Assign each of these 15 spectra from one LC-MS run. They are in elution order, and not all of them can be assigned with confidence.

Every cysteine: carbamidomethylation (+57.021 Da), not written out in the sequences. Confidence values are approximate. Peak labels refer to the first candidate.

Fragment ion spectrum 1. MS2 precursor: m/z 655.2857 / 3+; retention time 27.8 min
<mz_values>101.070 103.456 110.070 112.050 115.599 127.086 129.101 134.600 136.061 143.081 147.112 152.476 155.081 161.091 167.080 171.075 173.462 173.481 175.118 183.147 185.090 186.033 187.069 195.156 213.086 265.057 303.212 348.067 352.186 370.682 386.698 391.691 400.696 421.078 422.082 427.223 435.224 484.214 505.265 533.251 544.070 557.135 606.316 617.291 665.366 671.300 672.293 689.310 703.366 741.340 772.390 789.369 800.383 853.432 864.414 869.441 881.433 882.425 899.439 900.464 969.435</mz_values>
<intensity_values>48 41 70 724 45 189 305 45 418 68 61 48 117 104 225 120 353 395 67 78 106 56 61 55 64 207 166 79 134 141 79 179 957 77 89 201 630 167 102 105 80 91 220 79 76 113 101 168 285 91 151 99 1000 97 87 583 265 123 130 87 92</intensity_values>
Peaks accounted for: 147.112 (y(1) +K), 303.212 (y(2) +R), 505.265 (y(4) +SD), 606.316 (y(5) +T), 703.366 (y(6) +P), 352.186 (y(6)²⁺), 484.214 (y(8)²⁺ +PS(ph)), 533.251 (b(5)), 129.101 (y(1)-H2O), 772.390 (y(7)-H3PO4), 386.698 (y(7)-H3PO4²⁺), 869.441 (y(8)-H3PO4), 435.224 (y(8)-H3PO4²⁺), 171.075 (b(2)-H2O), 689.310 (b(7)-H3PO4), 899.439 (b(9)-H3PO4), 161.091 (a(2))
Best candidate: TSSKESS(ph)PIPS(ph)PTSDRK
Chance of being right: 0.60
Competing matches: TSSKES(ph)SPIPS(ph)PTSDRK [0.15]; TS(ph)SKESSPIPS(ph)PTSDRK [0.10]; T(ph)SSKESSPIPS(ph)PTSDRK [0.05]
Neutral mass: 1962.835 Da

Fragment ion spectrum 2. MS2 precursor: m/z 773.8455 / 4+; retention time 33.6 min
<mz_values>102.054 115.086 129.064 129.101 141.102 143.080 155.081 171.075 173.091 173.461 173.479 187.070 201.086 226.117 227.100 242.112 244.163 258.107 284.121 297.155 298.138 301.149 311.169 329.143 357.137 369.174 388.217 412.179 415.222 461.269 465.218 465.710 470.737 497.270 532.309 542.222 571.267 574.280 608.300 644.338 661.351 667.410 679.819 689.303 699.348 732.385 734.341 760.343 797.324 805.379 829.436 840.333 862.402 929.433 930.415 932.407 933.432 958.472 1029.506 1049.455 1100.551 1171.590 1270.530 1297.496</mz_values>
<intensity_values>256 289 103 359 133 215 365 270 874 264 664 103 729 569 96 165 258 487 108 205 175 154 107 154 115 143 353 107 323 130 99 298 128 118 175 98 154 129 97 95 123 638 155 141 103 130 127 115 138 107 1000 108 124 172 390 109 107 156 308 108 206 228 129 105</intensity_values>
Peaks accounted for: 461.269 (y(4)), 532.309 (y(5) +A), 661.351 (y(6) +E), 732.385 (y(7) +A), 829.436 (y(8) +P), 415.222 (y(8)²⁺), 958.472 (y(9) +E), 1029.506 (y(10) +A), 1100.551 (y(11) +A), 1171.590 (y(12) +A), 201.086 (b(2) +AE), 258.107 (b(3) +G), 329.143 (b(4) +A), 129.101 (y(1)-H2O), 470.737 (y(9)-H2O²⁺), 862.402 (y(17)-H3PO4²⁺), 173.091 (a(2)), 301.149 (a(4)), 297.155 (int PQA), 298.138 (int AEP), 369.174 (int AAEP), 497.270 (int PAEAK), 102.054 (imm. E)
Best candidate: AEGAATEEEGTPKES(ph)EPQAAAEPAEAKEGK
Chance of being right: 0.75
Competing matches: AEGAATEEEGT(ph)PKESEPQAAAEPAEAKEGK [0.10]; none of these [0.15]
Neutral mass: 3091.353 Da

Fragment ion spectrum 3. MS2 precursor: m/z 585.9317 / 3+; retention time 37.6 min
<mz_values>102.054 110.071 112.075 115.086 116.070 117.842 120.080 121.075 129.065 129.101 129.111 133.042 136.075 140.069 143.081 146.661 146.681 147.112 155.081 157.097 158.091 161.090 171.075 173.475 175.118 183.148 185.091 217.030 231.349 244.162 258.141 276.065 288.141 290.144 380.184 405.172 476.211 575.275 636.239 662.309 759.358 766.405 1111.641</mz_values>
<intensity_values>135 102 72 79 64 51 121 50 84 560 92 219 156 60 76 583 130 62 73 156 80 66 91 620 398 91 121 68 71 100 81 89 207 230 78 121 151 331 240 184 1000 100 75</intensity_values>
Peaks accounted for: 175.118 (y(1) +R), 290.144 (y(2) +D), 575.275 (y(5) +PTS), 288.141 (y(5)²⁺), 662.309 (y(6) +S), 759.358 (y(7) +P), 380.184 (y(7)²⁺), 158.091 (y(1)-NH3), 171.075 (b(2)-H2O), 161.090 (a(2)), 102.054 (imm. E)
Best candidate: TSSKESS(ph)PIPSPTSDR
Chance of being right: 0.50
Competing matches: TS(ph)SKESSPIPSPTSDR [0.20]; TSSKES(ph)SPIPSPTSDR [0.10]; TSS(ph)KESSPIPSPTSDR [0.05]; none of these [0.15]
Neutral mass: 1754.773 Da

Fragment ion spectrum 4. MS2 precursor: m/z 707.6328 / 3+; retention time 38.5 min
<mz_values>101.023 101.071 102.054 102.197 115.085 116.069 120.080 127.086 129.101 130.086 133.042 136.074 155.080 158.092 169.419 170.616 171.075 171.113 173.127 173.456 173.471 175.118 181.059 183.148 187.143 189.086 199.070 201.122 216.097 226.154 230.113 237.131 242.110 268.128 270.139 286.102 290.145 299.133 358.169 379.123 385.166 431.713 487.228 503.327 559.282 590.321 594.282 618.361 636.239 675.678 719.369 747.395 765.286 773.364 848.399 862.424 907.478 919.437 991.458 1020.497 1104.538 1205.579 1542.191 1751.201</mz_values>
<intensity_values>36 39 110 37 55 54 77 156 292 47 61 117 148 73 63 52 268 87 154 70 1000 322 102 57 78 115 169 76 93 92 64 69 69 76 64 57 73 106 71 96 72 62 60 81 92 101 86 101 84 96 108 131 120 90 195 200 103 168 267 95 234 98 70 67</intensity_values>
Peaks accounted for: 175.118 (y(1) +R), 503.327 (y(4) +TKV), 618.361 (y(5) +D), 747.395 (y(6) +E), 862.424 (y(7) +D), 431.713 (y(7)²⁺), 991.458 (y(8) +E), 1104.538 (y(9) +I), 1205.579 (y(10) +T), 158.092 (y(1)-NH3), 487.228 (y(8)-H2O²⁺), 199.070 (b(2)-H3PO4), 286.102 (b(3)-H3PO4), 102.054 (a(1))
Best candidate: ES(ph)SESTNTTIEDEDTKVR
Chance of being right: 0.40
Competing matches: ESS(ph)ESTNTTIEDEDTKVR [0.25]; ESSES(ph)TNTTIEDEDTKVR [0.20]; ESSEST(ph)NTTIEDEDTKVR [0.10]
Neutral mass: 2119.877 Da

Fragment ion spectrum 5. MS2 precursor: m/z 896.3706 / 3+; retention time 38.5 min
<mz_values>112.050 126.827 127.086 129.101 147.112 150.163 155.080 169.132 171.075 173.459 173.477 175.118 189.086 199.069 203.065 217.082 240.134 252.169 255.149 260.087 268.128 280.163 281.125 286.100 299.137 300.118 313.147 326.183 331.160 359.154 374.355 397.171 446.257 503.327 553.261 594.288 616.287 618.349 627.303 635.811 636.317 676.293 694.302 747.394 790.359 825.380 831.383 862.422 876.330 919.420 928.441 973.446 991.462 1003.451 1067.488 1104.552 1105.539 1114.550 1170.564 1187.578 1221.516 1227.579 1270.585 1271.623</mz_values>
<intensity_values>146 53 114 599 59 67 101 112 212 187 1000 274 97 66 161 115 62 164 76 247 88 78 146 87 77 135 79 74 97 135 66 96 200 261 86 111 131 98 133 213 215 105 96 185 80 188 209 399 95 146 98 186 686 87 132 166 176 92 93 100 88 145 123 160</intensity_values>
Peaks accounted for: 175.118 (y(1) +R), 503.327 (y(4) +TKV), 252.169 (y(4)²⁺), 618.349 (y(5) +D), 747.394 (y(6) +E), 862.422 (y(7) +D), 991.462 (y(8) +E), 1104.552 (y(9) +I), 203.065 (b(2) +SD), 260.087 (b(3) +G), 359.154 (b(4) +V), 616.287 (b(6) +KE), 790.359 (b(8) +SS), 1221.516 (b(12)), 973.446 (y(8)-H2O), 1187.578 (y(10)-H3PO4), 594.288 (y(10)-H3PO4²⁺), 876.330 (y(14)-NH3²⁺), 331.160 (a(4))
Best candidate: SDGVKESSESTNT(ph)T(ph)IEDEDTKVR
Chance of being right: 0.40
Competing matches: SDGVKESSES(ph)TNTT(ph)IEDEDTKVR [0.20]; SDGVKESSEST(ph)NTT(ph)IEDEDTKVR [0.10]; SDGVKESSES(ph)T(ph)NTTIEDEDTKVR [0.05]; none of these [0.25]
Neutral mass: 2686.090 Da

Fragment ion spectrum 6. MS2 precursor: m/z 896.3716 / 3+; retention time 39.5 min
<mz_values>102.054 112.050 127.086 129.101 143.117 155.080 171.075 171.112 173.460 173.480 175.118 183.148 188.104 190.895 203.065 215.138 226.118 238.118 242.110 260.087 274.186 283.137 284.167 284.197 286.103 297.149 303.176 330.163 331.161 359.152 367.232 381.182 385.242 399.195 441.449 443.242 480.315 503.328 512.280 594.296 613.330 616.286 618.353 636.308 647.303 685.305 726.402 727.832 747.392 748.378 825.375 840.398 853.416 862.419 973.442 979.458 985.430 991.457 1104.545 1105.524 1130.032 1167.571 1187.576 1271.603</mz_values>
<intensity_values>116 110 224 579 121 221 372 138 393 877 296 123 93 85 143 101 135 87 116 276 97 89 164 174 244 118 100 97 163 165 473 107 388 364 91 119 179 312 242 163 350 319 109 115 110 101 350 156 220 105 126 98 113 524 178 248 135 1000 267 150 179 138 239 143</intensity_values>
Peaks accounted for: 175.118 (y(1) +R), 274.186 (y(2) +V), 503.328 (y(4) +TK), 618.353 (y(5) +D), 747.392 (y(6) +E), 862.419 (y(7) +D), 991.457 (y(8) +E), 1104.545 (y(9) +I), 203.065 (b(2) +SD), 260.087 (b(3) +G), 359.152 (b(4) +V), 616.286 (b(6) +KE), 973.442 (y(8)-H2O), 1187.576 (y(10)-H3PO4), 594.296 (y(10)-H3PO4²⁺), 685.305 (b(7)-H2O), 331.161 (a(4)), 102.054 (imm. E)
Best candidate: SDGVKESSES(ph)TNTT(ph)IEDEDTKVR
Chance of being right: 0.25
Competing matches: SDGVKES(ph)SESTNTT(ph)IEDEDTKVR [0.20]; SDGVKESS(ph)ESTNTT(ph)IEDEDTKVR [0.20]; SDGVKESSEST(ph)NTT(ph)IEDEDTKVR [0.15]; none of these [0.20]
Neutral mass: 2686.093 Da

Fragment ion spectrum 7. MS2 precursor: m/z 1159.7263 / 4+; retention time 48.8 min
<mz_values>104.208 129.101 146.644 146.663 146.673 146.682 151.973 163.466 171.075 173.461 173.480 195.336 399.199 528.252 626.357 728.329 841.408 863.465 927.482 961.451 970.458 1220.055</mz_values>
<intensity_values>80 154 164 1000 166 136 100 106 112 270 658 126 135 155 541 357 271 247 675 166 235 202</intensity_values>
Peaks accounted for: 626.357 (y(5)), 961.451 (y(8) +PAS(ph)), 528.252 (b(4)), 728.329 (b(6) +AE), 841.408 (b(7) +I), 970.458 (b(8) +E), 129.101 (y(1)-H2O), 863.465 (y(8)-H3PO4)
Best candidate: RQQDAEIEDNTNGSPASEDTPEEEEEEEEEEEPAS(ph)PPERK
Chance of being right: 0.60
Competing matches: none of these [0.40]
Neutral mass: 4634.876 Da

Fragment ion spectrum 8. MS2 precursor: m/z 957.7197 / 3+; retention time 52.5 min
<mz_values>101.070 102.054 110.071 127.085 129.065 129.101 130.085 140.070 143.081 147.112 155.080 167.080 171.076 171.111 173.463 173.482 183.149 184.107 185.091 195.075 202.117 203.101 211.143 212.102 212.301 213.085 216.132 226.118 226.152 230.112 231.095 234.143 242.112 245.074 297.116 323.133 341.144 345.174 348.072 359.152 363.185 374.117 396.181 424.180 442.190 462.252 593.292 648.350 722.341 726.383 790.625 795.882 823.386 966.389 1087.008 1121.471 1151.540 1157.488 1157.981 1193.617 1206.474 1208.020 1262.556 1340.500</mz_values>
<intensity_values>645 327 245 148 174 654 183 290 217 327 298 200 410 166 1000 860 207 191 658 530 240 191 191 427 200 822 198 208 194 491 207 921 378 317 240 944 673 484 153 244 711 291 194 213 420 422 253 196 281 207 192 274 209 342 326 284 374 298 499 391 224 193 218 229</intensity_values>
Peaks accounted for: 147.112 (y(1) +K), 234.143 (y(2) +S), 363.185 (y(3) +E), 462.252 (y(4) +V), 593.292 (y(5) +M), 722.341 (y(6) +E), 966.389 (y(8) +DE), 1206.474 (y(20)²⁺), 231.095 (b(2) +ET), 359.152 (b(3) +Q), 129.101 (y(1)-H2O), 130.085 (y(1)-NH3), 216.132 (y(2)-H2O), 345.174 (y(3)-H2O), 1157.488 (y(20)-H3PO4²⁺), 213.085 (b(2)-H2O), 341.144 (b(3)-H2O), 442.190 (b(4)-H2O), 102.054 (a(1)), 203.101 (a(2)), 374.117 (int EED), 101.070 (imm. Q), 110.071 (imm. H), 1157.981 (y(20)-H3PO4²⁺ 13C)
Best candidate: ETQTPLATHQS(ph)EEDEEDEEMVESK
Chance of being right: 0.40
Competing matches: ETQT(ph)PLATHQSEEDEEDEEMVESK [0.30]; ETQTPLAT(ph)HQSEEDEEDEEMVESK [0.20]
Neutral mass: 2870.137 Da

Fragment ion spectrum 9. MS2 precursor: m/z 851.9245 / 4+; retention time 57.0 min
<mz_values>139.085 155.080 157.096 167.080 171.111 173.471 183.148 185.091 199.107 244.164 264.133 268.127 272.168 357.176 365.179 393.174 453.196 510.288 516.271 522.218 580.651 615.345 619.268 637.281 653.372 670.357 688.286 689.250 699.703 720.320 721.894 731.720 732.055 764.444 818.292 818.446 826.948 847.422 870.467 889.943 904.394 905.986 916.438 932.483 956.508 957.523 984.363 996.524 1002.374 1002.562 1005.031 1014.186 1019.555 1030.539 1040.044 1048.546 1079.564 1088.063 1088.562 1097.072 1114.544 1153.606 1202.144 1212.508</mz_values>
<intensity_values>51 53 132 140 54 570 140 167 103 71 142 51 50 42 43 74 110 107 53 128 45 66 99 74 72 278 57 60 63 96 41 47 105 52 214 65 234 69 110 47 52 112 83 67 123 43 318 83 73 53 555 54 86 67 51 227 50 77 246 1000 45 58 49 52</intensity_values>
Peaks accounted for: 272.168 (y(2) +PR), 764.444 (y(7)), 1019.555 (y(10) +PAS), 510.288 (y(10)²⁺), 826.948 (y(16)²⁺), 870.467 (y(17)²⁺ +S), 580.651 (y(17)³⁺), 905.986 (y(18)²⁺ +A), 956.508 (y(19)²⁺ +T), 1005.031 (y(20)²⁺ +P), 670.357 (y(20)³⁺), 1048.546 (y(21)²⁺ +S), 1097.072 (y(22)²⁺ +P), 731.720 (y(22)³⁺), 1153.606 (y(23)²⁺ +L), 1202.144 (y(24)²⁺ +P), 199.107 (b(2) +TP), 689.250 (b(6)), 818.292 (b(7) +E), 1002.374 (b(9) +PS), 1212.508 (b(11) +PL), 818.446 (y(16)-NH3²⁺), 996.524 (y(20)-NH3²⁺), 1040.044 (y(21)-NH3²⁺), 1088.063 (y(22)-H2O²⁺), 1088.562 (y(22)-NH3²⁺), 268.127 (b(3)-H3PO4), 365.179 (b(4)-H3PO4), 720.320 (b(7)-H3PO4), 904.394 (b(9)-H3PO4), 984.363 (b(9)-H2O), 1114.544 (b(11)-H3PO4), 171.111 (a(2)), 847.422 (p-H2O⁴⁺), 157.096 (int PS-CO), 167.080 (int PS-H2O), 185.091 (int PS), 357.176 (int SPTA), 453.196 (int PPEE), 637.281 (int PPEEPS), 732.055 (y(22)³⁺ 13C)
Best candidate: TPS(ph)PPEEPSPLPSPTASPNHTLAPASPAPARPR
Chance of being right: 0.90
Competing matches: T(ph)PSPPEEPSPLPSPTASPNHTLAPASPAPARPR [0.05]
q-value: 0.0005
Neutral mass: 3403.669 Da
Order not shown by the fragments: T1-P2, S3-E6, P8-S9, P18-A23, P24-S26, P27-R31, P32-R33

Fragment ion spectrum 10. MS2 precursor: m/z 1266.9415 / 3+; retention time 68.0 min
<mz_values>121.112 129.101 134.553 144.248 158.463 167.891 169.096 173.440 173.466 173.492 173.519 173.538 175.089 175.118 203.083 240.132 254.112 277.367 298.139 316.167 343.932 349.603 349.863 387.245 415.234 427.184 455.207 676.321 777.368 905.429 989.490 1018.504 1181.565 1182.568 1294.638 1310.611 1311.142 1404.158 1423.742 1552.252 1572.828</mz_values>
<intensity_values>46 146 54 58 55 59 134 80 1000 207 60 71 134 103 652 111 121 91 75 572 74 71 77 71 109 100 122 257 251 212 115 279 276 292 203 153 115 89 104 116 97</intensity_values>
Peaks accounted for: 175.118 (y(1) +R), 676.321 (y(6)), 777.368 (y(7) +T), 905.429 (y(8) +Q), 1018.504 (y(9) +L), 1181.565 (y(10) +Y), 1294.638 (y(11) +L), 989.490 (y(17)²⁺), 1310.611 (y(23)²⁺), 203.083 (b(2) +AM), 316.167 (b(3) +I), 415.234 (b(4) +V), 175.089 (a(2)), 169.096 (int PA), 298.139 (int PAE), 455.207 (int PEEV), 1182.568 (y(10) 13C)
Best candidate: AMIVPSS(ph)PSKTPEEVSTPAEEEKLYLQTPTSSER
Chance of being right: 0.40
Competing matches: AMIVPSSPSKT(ph)PEEVSTPAEEEKLYLQTPTSSER [0.20]; AMIVPS(ph)SPSKTPEEVSTPAEEEKLYLQTPTSSER [0.15]; AMIVPSSPS(ph)KTPEEVSTPAEEEKLYLQTPTSSER [0.10]; none of these [0.15]
Neutral mass: 3797.803 Da

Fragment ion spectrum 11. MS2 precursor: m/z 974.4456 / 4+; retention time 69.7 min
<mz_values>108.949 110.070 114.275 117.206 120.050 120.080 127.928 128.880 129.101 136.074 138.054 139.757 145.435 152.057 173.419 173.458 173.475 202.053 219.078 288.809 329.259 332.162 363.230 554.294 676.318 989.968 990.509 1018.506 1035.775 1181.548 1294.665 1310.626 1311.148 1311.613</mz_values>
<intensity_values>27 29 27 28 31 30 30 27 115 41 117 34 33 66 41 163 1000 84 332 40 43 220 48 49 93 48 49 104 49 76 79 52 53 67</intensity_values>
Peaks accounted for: 676.318 (y(6)), 1018.506 (y(9) +LQT), 1294.665 (y(11) +LY), 1310.626 (y(23)²⁺), 219.078 (b(2) +AM(ox)), 332.162 (b(3) +I), 136.074 (imm. Y)
Best candidate: AM(ox)IVPSS(ph)PSKT(ph)PEEVSTPAEEEKLYLQTPTSSER
Chance of being right: 0.15
Competing matches: AM(ox)IVPS(ph)S(ph)PSKTPEEVSTPAEEEKLYLQTPTSSER [0.10]; AM(ox)IVPSS(ph)PS(ph)KTPEEVSTPAEEEKLYLQTPTSSER [0.10]; none of these [0.65]
Neutral mass: 3893.753 Da

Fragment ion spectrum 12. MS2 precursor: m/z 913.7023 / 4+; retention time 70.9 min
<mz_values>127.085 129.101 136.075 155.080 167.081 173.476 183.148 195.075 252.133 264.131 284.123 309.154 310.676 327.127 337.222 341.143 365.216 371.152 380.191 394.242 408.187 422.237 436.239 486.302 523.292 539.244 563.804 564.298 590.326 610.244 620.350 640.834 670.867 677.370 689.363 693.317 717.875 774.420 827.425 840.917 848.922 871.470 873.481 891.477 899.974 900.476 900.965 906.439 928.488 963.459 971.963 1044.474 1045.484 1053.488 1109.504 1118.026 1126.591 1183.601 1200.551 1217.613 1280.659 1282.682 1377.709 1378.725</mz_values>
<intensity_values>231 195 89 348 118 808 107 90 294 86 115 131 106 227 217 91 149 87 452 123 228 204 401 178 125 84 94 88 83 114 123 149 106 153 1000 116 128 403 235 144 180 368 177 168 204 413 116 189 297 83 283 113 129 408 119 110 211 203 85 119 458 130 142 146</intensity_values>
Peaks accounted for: 523.292 (y(5)), 620.350 (y(6) +P), 310.676 (y(6)²⁺), 677.370 (y(7) +G), 774.420 (y(8) +P), 871.470 (y(9) +P), 436.239 (y(9)²⁺), 928.488 (y(10) +G), 1126.591 (y(12) +PT), 563.804 (y(12)²⁺), 1183.601 (y(13) +G), 1280.659 (y(14) +P), 640.834 (y(14)²⁺), 1377.709 (y(15) +P), 689.363 (y(15)²⁺), 717.875 (y(16)²⁺ +G), 899.974 (y(20)²⁺), 1109.504 (b(22)²⁺), 891.477 (b(9)-H3PO4), 1217.613 (b(12)-H3PO4), 1044.474 (b(21)-NH3²⁺), 252.133 (int PGP), 284.123 (int PAD), 309.154 (int GPPG), 327.127 (int PDN), 365.216 (int PGPL), 371.152 (int PADS), 422.237 (int PGPLG), 539.244 (int PADSPA), 610.244 (int PDNPAD), 900.476 (y(20)²⁺ 13C)
Best candidate: EKVVS(ph)PPATPDNPADSPAPGPLGPPGPTGPPGPPGPPR
Chance of being right: 0.80
Competing matches: EKVVSPPAT(ph)PDNPADSPAPGPLGPPGPTGPPGPPGPPR [0.05]
Neutral mass: 3650.780 Da

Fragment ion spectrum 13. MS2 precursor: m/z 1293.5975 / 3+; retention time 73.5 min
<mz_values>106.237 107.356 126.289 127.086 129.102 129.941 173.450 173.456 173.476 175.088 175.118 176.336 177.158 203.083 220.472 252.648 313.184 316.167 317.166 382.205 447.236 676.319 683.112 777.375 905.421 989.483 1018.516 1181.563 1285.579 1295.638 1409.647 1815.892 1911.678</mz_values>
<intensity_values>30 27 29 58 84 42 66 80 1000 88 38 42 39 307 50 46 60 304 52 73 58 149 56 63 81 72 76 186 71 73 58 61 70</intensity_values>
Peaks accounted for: 175.118 (y(1) +R), 676.319 (y(6)), 777.375 (y(7) +T), 905.421 (y(8) +Q), 1018.516 (y(9) +L), 1181.563 (y(10) +Y), 989.483 (y(17)²⁺), 203.083 (b(2) +AM), 316.167 (b(3) +I), 175.088 (a(2)), 313.184 (int PSK)
Best candidate: AMIVPSS(ph)PSKTPEEVST(ph)PAEEEKLYLQTPTSSER
Chance of being right: 0.15
Competing matches: AMIVPSS(ph)PSKT(ph)PEEVSTPAEEEKLYLQTPTSSER [0.15]; AMIVPSS(ph)PSKTPEEVS(ph)TPAEEEKLYLQTPTSSER [0.05]; AMIVPSSPSKT(ph)PEEVST(ph)PAEEEKLYLQTPTSSER [0.05]; none of these [0.60]
Neutral mass: 3877.771 Da

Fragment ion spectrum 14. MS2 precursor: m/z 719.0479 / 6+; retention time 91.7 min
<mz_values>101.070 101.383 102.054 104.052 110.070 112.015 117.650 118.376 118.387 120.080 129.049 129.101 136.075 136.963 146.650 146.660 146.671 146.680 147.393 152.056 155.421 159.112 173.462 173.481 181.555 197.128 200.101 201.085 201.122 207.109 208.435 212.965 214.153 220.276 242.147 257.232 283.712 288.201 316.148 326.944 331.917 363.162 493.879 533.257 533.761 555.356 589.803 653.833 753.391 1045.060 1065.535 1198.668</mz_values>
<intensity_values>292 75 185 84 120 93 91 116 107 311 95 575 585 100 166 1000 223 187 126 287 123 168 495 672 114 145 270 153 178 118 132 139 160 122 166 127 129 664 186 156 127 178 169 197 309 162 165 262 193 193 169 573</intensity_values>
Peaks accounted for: 288.201 (y(2) +IR), 1198.668 (y(11)), 1065.535 (b(9)), 533.257 (b(9)²⁺), 589.803 (b(10)²⁺ +L), 653.833 (b(11)²⁺ +Q), 753.391 (b(13)²⁺ +AQ), 316.148 (int SVE), 363.162 (int QYA), 101.070 (imm. Q), 102.054 (imm. E), 104.052 (imm. M), 110.070 (imm. H), 136.075 (imm. Y)
Best candidate: KVHEEEIAELQAQIQYAQISVEMDVTKPDLSAALKDIR
Chance of being right: 0.60
Competing matches: none of these [0.40]
Neutral mass: 4308.244 Da

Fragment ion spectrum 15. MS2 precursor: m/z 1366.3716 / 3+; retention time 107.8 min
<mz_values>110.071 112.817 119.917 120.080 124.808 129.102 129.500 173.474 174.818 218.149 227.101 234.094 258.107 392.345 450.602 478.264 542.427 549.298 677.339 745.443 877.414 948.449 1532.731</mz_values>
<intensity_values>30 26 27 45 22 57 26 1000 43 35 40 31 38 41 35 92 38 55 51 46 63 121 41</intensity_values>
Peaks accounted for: 218.149 (y(2) +AK), 478.264 (y(4) +PY), 549.298 (y(5) +A), 677.339 (b(6)), 877.414 (b(8) +AE), 948.449 (b(9) +A), 129.102 (y(1)-H2O), 110.071 (imm. H), 120.080 (imm. F)
Best candidate: (pyro)-QFAPIHAEAPEFMEMSVEQEILVTGIKVVDLLAPYAK
Chance of being right: 0.60
Competing matches: none of these [0.40]
Neutral mass: 4096.093 Da

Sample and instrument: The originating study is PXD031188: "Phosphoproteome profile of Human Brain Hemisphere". Sample species: Homo sapiens. Experimental condition: material: brain, frontal cortex; hemisphere: right; extract: TiO2 phosphopeptide enrichment. Protease: trypsin. Mass spectrometer Orbitrap Fusion, fragmentation HCD.